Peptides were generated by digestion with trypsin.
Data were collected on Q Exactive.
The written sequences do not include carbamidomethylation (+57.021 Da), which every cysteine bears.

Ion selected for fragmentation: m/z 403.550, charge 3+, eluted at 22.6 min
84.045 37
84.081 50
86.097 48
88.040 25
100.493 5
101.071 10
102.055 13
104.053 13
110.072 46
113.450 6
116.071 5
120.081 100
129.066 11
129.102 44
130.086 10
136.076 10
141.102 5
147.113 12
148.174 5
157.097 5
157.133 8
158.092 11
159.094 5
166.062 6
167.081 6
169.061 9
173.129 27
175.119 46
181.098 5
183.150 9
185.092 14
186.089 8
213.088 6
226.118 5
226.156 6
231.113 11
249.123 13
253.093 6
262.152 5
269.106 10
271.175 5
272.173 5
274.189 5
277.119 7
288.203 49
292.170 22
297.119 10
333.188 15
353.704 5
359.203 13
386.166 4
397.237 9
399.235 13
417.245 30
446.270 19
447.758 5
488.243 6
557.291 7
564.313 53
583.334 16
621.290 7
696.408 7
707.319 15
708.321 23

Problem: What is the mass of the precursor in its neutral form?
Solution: 1207.628 Da, the result of (m/z minus 1.00728) times 3.

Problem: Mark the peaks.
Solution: y1 +R at 175.119; y2 +S at 262.152; y3 +A at 333.188; y4 +I at 446.270; y5 +H at 583.334; y5^2+ at 292.170; y6 +L at 696.408; y7^2+ +P at 397.237; y8^2+ +T at 447.758; y1-NH3 at 158.092; b2-H2O at 169.061; b3-H2O at 297.119; a1 at 102.055; Imm-E-H2O at 84.045; Imm-L/I at 86.097; Imm-Q at 101.071; Imm-H at 110.072

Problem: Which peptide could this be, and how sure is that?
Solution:
1) EGQTPLHIASR (99%)

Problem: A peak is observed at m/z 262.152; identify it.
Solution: The peak at m/z 262.152 is y2: the last 2 residues (SR), charge 1+.

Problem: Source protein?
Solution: ZU5 domain-containing protein (M514_17563, A0A085NL67), residues 1106 to 1116; number of other genes with the same peptide: 1.